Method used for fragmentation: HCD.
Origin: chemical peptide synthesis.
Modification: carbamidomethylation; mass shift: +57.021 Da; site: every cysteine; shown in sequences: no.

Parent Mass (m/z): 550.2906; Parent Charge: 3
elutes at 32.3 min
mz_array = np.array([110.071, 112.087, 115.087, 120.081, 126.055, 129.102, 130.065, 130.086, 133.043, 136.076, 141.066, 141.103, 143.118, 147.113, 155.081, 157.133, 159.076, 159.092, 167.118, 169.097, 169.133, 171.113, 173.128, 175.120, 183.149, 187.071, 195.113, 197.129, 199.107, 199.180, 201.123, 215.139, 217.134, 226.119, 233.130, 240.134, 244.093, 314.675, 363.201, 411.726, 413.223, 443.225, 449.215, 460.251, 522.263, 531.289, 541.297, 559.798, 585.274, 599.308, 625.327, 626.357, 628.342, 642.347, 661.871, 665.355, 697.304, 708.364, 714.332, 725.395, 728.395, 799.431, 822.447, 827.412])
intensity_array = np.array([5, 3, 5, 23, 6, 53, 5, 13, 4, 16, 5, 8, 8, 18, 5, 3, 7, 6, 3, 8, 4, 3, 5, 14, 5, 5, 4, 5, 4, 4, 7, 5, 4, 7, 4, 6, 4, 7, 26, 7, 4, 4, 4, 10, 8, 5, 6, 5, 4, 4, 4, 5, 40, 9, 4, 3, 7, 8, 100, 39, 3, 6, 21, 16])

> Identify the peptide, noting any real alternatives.
RAAGGWDLPPPAPTSR (confidence 0.99)

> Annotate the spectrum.
112.087 = imm R-NH3, 141.103 = int. PA-CO, 159.092 = imm W, 167.118 = int. PP-CO, 169.097 = int. PA, 171.113 = int. PT-CO, 175.120 = y1, 195.113 = int. PP, 199.107 = int. PT, 314.675 = y6²⁺, 363.201 = y3, 411.726 = y8²⁺, 413.223 = b5, 443.225 = y4-NH3, 460.251 = y4, 531.289 = y5, 559.798 = b11²⁺, 599.308 = b6, 628.342 = y6, 697.304 = b7-NH3, 708.364 = y7-NH3, 714.332 = b7, 725.395 = y7, 822.447 = y8, 827.412 = b8

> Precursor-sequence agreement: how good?
Calculation gives m/z 550.2900, hence an error of +1.1 ppm.

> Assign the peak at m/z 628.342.
Ion y6 is the peak at m/z 628.342: the last 6 residues (PAPTSR), charge 1+.